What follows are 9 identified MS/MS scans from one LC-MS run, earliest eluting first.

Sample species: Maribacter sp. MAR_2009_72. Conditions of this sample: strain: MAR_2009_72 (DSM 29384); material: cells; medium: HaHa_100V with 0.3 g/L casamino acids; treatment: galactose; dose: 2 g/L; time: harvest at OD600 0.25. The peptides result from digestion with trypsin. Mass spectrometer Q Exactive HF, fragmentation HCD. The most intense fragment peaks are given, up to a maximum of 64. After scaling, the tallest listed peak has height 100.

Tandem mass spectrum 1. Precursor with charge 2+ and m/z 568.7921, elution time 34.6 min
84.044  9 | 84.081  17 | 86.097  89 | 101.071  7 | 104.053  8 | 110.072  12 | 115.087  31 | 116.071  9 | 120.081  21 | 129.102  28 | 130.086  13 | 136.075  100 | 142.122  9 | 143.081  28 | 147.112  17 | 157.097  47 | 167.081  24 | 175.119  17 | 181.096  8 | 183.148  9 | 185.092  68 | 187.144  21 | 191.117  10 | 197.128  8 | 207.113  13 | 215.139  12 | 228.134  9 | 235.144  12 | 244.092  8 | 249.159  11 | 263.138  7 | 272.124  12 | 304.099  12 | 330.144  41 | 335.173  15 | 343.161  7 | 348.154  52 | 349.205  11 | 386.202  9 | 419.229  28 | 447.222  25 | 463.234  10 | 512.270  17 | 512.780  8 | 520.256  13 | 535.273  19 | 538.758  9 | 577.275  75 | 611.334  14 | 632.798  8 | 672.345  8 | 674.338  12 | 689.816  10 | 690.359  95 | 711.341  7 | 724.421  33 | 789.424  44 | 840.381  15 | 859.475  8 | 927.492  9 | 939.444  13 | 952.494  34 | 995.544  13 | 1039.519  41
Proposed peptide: PSYVLGGQGMK
Confidence: 99%
Alternative assignments: none close
Explained peaks: 84.044: imm Q-NH3, 84.081: imm K-NH3, 86.097: imm L/I, 101.071: imm Q, 104.053: imm M, 129.102: y1-H2O, 130.086: y1-NH3, 136.075: imm Y, 147.112: y1, 157.097: a2, 167.081: b2-H2O, 185.092: b2, 228.134: LGG internal, 235.144: YV-CO internal, 263.138: YV internal, 330.144: b3-H2O, 335.173: y3, 348.154: b3, 419.229: a4, 447.222: b4, 463.234: y4, 520.256: y5, 577.275: y6, 690.359: y7, 789.424: y8, 952.494: y9, 1039.519: y10

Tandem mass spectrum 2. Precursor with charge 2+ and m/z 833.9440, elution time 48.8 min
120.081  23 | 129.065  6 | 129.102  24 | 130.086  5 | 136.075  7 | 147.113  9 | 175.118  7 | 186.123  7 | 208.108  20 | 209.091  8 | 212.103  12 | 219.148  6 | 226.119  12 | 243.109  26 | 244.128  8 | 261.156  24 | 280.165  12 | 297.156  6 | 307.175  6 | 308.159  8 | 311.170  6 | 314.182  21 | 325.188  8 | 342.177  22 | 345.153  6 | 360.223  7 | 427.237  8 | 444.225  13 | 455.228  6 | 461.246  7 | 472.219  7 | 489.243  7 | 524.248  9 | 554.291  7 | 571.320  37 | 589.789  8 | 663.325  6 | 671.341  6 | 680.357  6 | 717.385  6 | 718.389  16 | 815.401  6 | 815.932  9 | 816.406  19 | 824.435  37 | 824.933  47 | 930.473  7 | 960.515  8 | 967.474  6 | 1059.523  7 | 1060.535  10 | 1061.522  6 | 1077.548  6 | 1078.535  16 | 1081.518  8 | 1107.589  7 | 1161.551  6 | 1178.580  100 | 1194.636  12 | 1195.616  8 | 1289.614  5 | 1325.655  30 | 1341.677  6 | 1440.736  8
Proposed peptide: QPVFSFNKFPNVNK picked at isotope +1
Confidence: 99%
Alternative assignments: none close
Explained peaks: 120.081: imm F, 129.102: y1-H2O, 130.086: y1-NH3, 147.113: y1, 208.108: b2-H2O, 209.091: b2-NH3, 212.103: PN internal, 226.119: b2, 244.128: y2-NH3, 261.156: y2, 307.175: b3-H2O, 308.159: b3-NH3, 311.170: PNV internal, 325.188: b3, 360.223: y3, 455.228: b4-NH3, 554.291: y9^2, 571.320: y5, 671.341: y11^2, 718.389: y6, 824.435: prec-H2O^2, 824.933: prec-NH3^2, 930.473: b8-H2O, 960.515: y8, 1077.548: b9-H2O, 1078.535: b9-NH3, 1107.589: y9, 1194.636: y10, 1289.614: b11-NH3, 1341.677: y11, 1440.736: y12

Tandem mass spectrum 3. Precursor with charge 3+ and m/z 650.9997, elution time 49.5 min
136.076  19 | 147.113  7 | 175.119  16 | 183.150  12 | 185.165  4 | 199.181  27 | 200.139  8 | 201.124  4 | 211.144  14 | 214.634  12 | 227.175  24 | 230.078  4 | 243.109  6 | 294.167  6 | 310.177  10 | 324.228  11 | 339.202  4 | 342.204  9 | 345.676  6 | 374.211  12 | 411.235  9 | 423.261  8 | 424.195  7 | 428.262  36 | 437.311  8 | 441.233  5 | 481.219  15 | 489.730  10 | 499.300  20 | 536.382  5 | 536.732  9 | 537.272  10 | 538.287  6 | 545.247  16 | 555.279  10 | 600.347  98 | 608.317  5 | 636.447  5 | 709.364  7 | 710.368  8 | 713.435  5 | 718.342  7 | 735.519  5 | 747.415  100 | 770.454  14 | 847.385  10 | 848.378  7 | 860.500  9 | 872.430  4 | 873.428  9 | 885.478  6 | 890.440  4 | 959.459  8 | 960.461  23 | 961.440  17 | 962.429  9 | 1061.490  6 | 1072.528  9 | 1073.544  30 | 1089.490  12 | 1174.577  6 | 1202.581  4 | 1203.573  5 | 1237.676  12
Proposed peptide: RHFNYENQLPIQFSR picked at isotope +2
Confidence: 99%
Alternative assignments: none close
Explained peaks: 136.076: imm Y, 175.119: y1, 294.167: b2, 324.228: LPI internal, 339.202: QLP internal, 374.211: y6^2, 424.195: b6^2, 441.233: b3, 481.219: b7^2, 536.732: b8-NH3^2, 545.247: b8^2, 555.279: b4, 718.342: b5, 747.415: y6, 847.385: b6, 860.500: y7, 1061.490: a8, 1089.490: b8, 1174.577: a9, 1202.581: b9

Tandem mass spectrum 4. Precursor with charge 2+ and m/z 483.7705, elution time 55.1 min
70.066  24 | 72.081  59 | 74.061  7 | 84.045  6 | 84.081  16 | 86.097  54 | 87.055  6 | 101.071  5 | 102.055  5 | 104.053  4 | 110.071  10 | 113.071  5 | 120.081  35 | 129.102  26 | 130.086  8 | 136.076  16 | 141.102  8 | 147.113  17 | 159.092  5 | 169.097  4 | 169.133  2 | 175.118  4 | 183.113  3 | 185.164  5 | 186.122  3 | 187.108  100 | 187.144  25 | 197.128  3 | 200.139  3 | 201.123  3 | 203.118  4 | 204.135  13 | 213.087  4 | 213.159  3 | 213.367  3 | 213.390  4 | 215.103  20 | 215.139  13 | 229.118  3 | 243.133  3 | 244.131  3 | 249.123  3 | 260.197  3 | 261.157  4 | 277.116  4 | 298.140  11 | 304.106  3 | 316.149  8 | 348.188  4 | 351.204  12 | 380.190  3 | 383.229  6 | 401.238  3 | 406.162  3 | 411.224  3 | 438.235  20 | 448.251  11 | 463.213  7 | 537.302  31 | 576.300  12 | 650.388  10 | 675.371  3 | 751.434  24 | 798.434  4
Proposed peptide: DVTIVSFGK picked at isotope +1
Confidence: 99%
Alternative assignments: none close
Explained peaks: 72.081: imm V, 74.061: imm T, 84.081: imm K-NH3, 86.097: imm L/I, 120.081: imm F, 129.102: y1-H2O, 130.086: y1-NH3, 147.113: y1, 183.113: VT-H2O internal, 185.164: IV-CO internal, 186.122: y2-H2O, 187.108: a2, 187.144: TI-CO internal, 197.128: TI-H2O internal, 201.123: VT internal, 204.135: y2, 213.159: IV internal, 215.103: b2, 215.139: TI internal, 298.140: b3-H2O, 316.149: b3, 351.204: y3, 401.238: TIVS internal, 411.224: b4-H2O, 438.235: y4, 537.302: y5, 650.388: y6, 751.434: y7

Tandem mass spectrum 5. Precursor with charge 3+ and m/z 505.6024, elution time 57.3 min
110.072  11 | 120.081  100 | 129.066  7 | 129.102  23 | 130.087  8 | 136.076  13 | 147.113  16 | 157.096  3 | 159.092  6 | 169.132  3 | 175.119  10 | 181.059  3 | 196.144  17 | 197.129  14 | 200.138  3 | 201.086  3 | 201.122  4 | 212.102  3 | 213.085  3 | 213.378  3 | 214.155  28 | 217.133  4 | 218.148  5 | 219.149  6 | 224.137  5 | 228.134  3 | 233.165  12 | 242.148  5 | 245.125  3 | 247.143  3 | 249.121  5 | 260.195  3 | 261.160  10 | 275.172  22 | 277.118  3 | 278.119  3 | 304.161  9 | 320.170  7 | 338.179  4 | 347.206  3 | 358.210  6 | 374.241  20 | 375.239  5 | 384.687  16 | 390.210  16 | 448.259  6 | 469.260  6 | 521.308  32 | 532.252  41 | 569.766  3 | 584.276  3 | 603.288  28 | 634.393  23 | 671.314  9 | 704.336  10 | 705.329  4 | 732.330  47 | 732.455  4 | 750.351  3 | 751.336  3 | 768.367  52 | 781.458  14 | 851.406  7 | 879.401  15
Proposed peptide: RYPDAEFLFVGAK picked at isotope +2
Confidence: 99%
Alternative assignments: none close
Explained peaks: 120.081: imm F, 129.066: GA internal, 129.102: y1-H2O, 130.087: y1-NH3, 136.076: imm Y, 147.113: y1, 157.096: VG internal, 200.138: y2-H2O, 201.086: AE internal, 201.122: y2-NH3, 213.085: PD internal, 218.148: y2, 219.149: FV-CO internal, 228.134: VGA internal, 247.143: FV internal, 249.121: EF-CO internal, 261.160: y5^2, 275.172: y3, 277.118: EF internal, 320.170: b2, 374.241: y4, 521.308: y5, 532.252: b4, 603.288: b5, 634.393: y6, 704.336: a6, 732.330: b6, 781.458: y7, 851.406: a7, 879.401: b7

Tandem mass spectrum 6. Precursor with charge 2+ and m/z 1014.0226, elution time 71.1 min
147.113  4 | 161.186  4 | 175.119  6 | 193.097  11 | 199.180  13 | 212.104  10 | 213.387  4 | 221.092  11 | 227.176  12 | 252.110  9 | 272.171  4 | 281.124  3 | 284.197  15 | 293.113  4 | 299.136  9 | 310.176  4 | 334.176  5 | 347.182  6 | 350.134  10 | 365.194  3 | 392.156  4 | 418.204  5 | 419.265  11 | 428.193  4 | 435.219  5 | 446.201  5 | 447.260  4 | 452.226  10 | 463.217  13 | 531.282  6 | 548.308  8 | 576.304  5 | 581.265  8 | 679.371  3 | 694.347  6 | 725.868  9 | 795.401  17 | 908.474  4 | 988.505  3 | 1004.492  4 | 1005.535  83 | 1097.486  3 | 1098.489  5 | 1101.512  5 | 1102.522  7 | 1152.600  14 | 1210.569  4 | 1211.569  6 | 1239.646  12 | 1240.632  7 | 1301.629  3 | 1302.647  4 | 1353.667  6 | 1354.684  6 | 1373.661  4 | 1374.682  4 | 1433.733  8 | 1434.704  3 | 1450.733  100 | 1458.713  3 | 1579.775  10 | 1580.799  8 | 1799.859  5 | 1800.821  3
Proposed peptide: LLGYEPNSFPITLENYR picked at isotope +1
Confidence: 99%
Alternative assignments: none close
Explained peaks: 175.119: y1, 193.097: GY-CO internal, 199.180: a2, 212.104: PN internal, 221.092: GY internal, 227.176: b2, 281.124: PNS-H2O internal, 284.197: b3, 293.113: YE internal, 299.136: PNS internal, 334.176: LGY internal, 350.134: GYE internal, 419.265: a4, 446.201: PNSF internal, 447.260: b4, 452.226: y3, 463.217: LGYE internal, 548.308: a5, 576.304: b5, 581.265: y4, 694.347: y5, 725.868: y12^2, 795.401: y6, 908.474: y7, 988.505: y8-NH3, 1005.535: y8, 1101.512: b10-NH3, 1102.522: b10-NH3 iso1, 1152.600: y9, 1239.646: y10, 1353.667: y11, 1450.733: y12, 1579.775: y13, 1799.859: y15

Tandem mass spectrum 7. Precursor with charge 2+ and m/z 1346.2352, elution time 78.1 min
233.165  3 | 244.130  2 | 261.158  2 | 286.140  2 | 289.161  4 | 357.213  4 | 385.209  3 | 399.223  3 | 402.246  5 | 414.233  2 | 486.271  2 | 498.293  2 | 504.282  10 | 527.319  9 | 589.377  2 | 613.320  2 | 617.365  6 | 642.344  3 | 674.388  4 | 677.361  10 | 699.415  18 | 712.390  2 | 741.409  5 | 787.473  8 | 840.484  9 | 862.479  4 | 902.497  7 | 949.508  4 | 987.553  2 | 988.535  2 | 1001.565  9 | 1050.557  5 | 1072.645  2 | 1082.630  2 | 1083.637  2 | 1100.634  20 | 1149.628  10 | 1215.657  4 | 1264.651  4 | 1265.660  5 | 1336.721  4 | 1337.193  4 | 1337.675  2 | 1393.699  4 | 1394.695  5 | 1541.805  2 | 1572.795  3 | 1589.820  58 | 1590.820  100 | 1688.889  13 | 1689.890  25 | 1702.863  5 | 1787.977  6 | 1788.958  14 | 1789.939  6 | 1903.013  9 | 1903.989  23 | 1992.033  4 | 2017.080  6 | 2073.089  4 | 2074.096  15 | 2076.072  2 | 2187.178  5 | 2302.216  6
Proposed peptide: FIKDLGIDVVPVEDVTSYPSILGGR picked at isotope +2
Confidence: 99%
Alternative assignments: none close
Explained peaks: 233.165: a2, 244.130: KD internal, 261.158: b2, 286.140: DLG internal, 289.161: y3, 357.213: IKD internal, 385.209: GIDV internal, 399.223: DLGI internal, 402.246: y4, 414.233: KDLG internal, 486.271: b4-H2O, 504.282: b4, 617.365: b5, 674.388: b6, 699.415: y7, 787.473: b7, 862.479: y8, 902.497: b8, 949.508: y9, 1001.565: b9, 1050.557: y10, 1072.645: a10, 1082.630: b10-H2O, 1083.637: b10-H2O iso1, 1100.634: b10, 1149.628: y11, 1264.651: y12, 1265.660: y12 iso1, 1336.721: prec-NH3^2, 1393.699: y13, 1394.695: y13 iso1, 1572.795: y15-NH3, 1589.820: y15, 1590.820: y15 iso1, 1688.889: y16, 1689.890: y16 iso1, 2073.089: y20, 2074.096: y20 iso1

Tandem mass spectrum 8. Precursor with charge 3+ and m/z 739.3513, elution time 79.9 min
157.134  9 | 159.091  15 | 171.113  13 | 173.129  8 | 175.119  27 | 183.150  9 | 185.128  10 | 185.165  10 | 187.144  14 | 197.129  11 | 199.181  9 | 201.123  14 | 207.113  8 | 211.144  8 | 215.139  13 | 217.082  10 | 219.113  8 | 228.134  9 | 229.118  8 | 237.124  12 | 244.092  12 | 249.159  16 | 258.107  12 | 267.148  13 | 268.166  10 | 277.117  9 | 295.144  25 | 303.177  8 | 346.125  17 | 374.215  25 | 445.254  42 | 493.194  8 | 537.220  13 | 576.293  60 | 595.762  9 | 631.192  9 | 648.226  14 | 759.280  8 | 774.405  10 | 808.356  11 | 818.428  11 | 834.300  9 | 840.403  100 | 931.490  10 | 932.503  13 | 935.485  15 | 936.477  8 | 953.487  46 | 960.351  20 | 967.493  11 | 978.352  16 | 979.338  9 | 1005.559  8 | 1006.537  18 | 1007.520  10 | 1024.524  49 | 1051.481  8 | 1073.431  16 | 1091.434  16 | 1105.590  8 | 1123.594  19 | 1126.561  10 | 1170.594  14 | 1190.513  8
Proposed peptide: ADAM[Oxidation]NEWGSIVALTYMAAQR picked at isotope +2
Confidence: 99%
Alternative assignments: none close
Explained peaks: 157.134: AL-CO internal, 159.091: imm W, 171.113: VA internal, 173.129: SI-CO internal, 175.119: y1, 185.128: AL internal, 187.144: LT-CO internal, 197.129: LT-H2O internal, 201.123: SI internal, 215.139: LT internal, 244.092: NE internal, 258.107: b3, 303.177: y2, 374.215: y3, 445.254: y4, 576.293: y5, 648.226: b6, 834.300: b7, 840.403: y7, 935.485: y8-H2O, 953.487: y8, 960.351: b9-H2O, 978.352: b9, 1024.524: y9, 1073.431: b10-H2O, 1091.434: b10, 1105.590: y10-H2O, 1123.594: y10, 1190.513: b11

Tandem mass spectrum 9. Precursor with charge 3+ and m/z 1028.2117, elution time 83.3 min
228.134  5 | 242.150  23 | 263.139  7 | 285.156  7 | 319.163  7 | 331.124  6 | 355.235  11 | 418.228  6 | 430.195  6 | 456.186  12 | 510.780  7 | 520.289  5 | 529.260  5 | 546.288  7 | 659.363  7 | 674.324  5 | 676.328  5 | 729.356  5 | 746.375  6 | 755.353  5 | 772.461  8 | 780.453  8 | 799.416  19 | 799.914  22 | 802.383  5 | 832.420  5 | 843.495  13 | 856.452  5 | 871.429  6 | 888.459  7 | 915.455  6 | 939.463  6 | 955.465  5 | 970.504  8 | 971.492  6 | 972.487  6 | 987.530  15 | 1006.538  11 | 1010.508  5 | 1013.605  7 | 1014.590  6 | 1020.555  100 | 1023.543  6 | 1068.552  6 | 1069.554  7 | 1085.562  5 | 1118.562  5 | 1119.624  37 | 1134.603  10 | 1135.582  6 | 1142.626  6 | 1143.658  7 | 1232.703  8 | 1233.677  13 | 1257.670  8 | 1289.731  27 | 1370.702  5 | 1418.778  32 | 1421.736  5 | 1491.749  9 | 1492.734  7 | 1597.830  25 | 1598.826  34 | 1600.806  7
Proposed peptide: NSPIDFQLGIGQVIPGWDEGIALLQVGDK picked at isotope +3
Confidence: 90%
Alternative assignments: NSPIDFQLGIGQ[Deamidated]VIPGWDEGIALLQVGDK picked at isotope +2 (10%)
The 1 Da shift has two readings: isotope or deamidation.
Explained peaks (first sequence): 228.134: GIG internal, 242.150: GIA internal, 285.156: GQV internal, 319.163: y3, 355.235: LLQ internal, 418.228: y4, 456.186: PGWD internal, 529.260: y5-NH3, 546.288: y5, 659.363: y6, 674.324: b6, 772.461: y7, 799.416: y15^2, 799.914: y15^2 iso1, 802.383: b7, 843.495: y8, 915.455: b8, 955.465: b9-NH3, 972.487: b9, 1013.605: y10, 1068.552: b10-NH3, 1069.554: b10-NH3 iso1, 1085.562: b10, 1142.626: y11, 1257.670: y12, 1597.830: y15, 1598.826: y15 iso1